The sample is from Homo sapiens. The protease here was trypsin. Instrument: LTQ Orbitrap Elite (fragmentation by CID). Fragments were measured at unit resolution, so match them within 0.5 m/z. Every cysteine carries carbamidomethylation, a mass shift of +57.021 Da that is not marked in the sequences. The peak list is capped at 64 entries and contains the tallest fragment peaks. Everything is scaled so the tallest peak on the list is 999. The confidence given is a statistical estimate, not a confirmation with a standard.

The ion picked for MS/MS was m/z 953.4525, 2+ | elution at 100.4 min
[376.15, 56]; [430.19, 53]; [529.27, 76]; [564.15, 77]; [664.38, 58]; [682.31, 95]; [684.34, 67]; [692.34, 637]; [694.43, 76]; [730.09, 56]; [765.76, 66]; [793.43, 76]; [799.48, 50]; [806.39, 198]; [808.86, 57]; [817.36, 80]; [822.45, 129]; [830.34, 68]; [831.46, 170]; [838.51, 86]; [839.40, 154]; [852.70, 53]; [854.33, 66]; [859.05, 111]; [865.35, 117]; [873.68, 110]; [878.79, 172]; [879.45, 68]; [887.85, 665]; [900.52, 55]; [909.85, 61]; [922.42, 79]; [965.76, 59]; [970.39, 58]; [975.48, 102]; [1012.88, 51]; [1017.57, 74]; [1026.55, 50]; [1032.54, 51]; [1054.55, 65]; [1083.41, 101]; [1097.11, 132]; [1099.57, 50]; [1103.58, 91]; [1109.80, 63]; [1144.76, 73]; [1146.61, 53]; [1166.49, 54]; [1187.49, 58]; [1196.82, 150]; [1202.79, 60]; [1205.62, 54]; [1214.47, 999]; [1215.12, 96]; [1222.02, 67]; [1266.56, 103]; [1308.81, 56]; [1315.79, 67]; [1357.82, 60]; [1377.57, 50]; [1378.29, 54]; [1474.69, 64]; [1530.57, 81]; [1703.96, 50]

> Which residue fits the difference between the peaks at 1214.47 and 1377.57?
Gap of 163.10 observed, consistent with residue mass 163.06 for tyrosine (Y).

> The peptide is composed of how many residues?
16 amino acid residues.

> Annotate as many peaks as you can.
y3 376.15
b4 430.19
b5 529.27
a6 664.38
b6 692.34
b14-H2O^2+ 822.45
b14^2+ 831.46
b15^2+ 887.85
b9 975.48
y9-H2O 1099.57
b10 1103.58
y10 1214.47
b11 1266.56
y11 1377.57
b13 1530.57

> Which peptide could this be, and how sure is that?
#1 ADDKVYPGEQYTYMLL (0.99)

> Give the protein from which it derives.
Ceruloplasmin (CP, P00450), residues 145 to 160.

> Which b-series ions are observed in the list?
b4, b5, b6, b9, b10, b11, b13, b14 and b15.

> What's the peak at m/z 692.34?
m/z 692.34, ion b6, the first 6 residues (ADDKVY), charge 1+.

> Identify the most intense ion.
The ion y10 gives the peak at m/z 1214.47; it corresponds to the last 10 residues (PGEQYTYMLL), charge 1+.